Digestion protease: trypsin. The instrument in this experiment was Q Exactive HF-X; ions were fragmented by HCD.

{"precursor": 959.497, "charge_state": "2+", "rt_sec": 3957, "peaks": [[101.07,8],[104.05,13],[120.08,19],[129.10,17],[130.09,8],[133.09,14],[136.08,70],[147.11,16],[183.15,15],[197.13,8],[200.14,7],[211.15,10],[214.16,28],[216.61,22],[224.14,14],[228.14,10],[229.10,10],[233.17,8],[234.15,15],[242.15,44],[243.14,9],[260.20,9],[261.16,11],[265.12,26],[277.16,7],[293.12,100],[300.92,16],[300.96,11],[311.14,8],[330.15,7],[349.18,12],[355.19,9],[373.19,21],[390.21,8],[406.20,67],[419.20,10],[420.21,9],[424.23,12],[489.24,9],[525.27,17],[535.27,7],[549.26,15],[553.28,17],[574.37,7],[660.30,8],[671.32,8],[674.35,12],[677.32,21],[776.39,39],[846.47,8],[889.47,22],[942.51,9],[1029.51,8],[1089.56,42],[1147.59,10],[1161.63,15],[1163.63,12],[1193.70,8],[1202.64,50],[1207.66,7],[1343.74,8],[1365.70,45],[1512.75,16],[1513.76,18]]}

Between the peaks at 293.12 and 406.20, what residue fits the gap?
The gap amounts to 113.08; the matching residue is leucine or isoleucine (L/I) at residue mass 113.08.

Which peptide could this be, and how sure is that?
YELFYLEALVQEADSK, probability 0.90

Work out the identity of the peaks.
147.11 = y1, 234.15 = y2, 349.18 = y3, 420.21 = y4, 549.26 = y5, 677.32 = y6, 776.39 = y7, 889.47 = y8, 1089.56 = y10, 1202.64 = y11, 1365.70 = y12, 293.12 = b2, 406.20 = b3, 553.28 = b4, 1029.51 = b8, 129.10 = y1-18, 130.09 = y1-17, 660.30 = y6-17, 942.51 = y9-18, 674.35 = y12-18^2, 535.27 = b4-18, 265.12 = a2, 525.27 = a4, 200.14 = int(VQ-28), 228.14 = int(VQ), 233.17 = int(LF-28), 243.14 = int(EL), 261.16 = int(LF), 277.16 = int(YL), 311.14 = int(FY), 390.21 = int(ELF), 424.23 = int(LFY), 101.07 = imm Q, 120.08 = imm F, 136.08 = imm Y

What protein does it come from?
YitT family protein (CKN69_10580, A0A2R8A155, Carnobacterium divergens), residues 260 to 275.

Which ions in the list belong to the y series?
y1, y2, y3, y4, y5, y6, y7, y8, y10, y11 and y12.

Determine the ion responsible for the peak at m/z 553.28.
The signal at m/z 553.28 corresponds to b4, namely the first 4 residues (YELF), charge 1+.

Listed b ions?
b2, b3, b4 and b8.